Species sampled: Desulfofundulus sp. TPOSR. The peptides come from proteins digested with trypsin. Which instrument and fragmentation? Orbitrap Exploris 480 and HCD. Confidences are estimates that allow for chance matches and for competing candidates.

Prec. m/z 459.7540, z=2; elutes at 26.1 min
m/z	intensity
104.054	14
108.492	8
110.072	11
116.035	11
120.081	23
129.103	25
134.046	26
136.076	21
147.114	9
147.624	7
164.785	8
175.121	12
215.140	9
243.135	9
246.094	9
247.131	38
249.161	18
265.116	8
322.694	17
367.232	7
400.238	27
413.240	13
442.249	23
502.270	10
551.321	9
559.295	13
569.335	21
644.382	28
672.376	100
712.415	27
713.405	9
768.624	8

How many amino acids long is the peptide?
The peptide is 8 residues long.

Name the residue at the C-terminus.
Aspartate, written D.

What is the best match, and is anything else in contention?
1. MKELGIID | fairly confident, 95%

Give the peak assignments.
y1	134.05
y2	247.13
b4	502.27
b5	559.30
b6	672.38
y1-H2O	116.04
a6	644.38
ELGI internal	413.24
immonium M	104.05

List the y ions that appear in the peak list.
y1 and y2.

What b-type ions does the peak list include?
b4, b5 and b6.